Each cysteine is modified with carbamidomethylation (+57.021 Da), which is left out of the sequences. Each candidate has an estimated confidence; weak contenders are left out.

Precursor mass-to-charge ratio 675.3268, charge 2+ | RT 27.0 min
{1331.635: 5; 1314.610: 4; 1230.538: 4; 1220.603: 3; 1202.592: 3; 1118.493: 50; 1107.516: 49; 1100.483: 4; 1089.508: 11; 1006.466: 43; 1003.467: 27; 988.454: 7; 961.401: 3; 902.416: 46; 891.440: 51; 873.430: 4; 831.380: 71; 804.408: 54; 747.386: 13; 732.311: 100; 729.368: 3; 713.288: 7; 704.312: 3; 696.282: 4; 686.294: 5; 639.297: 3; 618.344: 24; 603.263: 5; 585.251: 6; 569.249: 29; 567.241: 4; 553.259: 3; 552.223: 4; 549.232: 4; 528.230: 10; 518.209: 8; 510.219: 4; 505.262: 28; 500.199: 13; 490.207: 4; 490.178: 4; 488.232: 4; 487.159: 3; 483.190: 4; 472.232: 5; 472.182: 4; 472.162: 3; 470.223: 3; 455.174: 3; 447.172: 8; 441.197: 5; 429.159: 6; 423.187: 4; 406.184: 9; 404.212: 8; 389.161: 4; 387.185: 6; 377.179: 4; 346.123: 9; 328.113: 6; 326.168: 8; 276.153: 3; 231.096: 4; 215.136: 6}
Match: ELTDSGELTQEK
Match confidence: 90%
Runners-up: ELTDSGEITQEK (10%)
I/L variants: identical fragment masses.
Mods: none
Error: +2.4 ppm
Intensity explained: 54%
Cleavages seen: 10 of 11
Measured neutral mass: 1348.639 Da
Ion assignments for the first candidate: 215.136 [a2], 276.153 [y2], 326.168 [b3-H2O], 387.185 [y3-NH3], 404.212 [y3], 441.197 [b4-H2O], 488.232 [y4-NH3], 505.262 [y4], 528.230 [b5-H2O], 585.251 [b6-H2O], 603.263 [b6], 618.344 [y5], 704.312 [a7], 729.368 [y6-H2O], 732.311 [b7], 747.386 [y6], 804.408 [y7], 873.430 [y8-H2O], 891.440 [y8], 988.454 [y9-H2O], 1006.466 [y9], 1089.508 [y10-H2O], 1107.516 [y10], 1202.592 [y11-H2O], 1220.603 [y11]
Further peaks fit a co-eluting peptide: TEDTAVYYCAR (2+), giving 231.096 [b2], 346.123 [b3], 406.184 [y3], 447.172 [b4], 518.209 [b5], 569.249 [y4], 831.380 [y6], 902.416 [y7], 1003.467 [y8], 1118.493 [y9]

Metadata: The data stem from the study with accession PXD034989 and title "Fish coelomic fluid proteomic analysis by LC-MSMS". Proteolysis was carried out with trypsin. Data acquired on timsTOF Pro.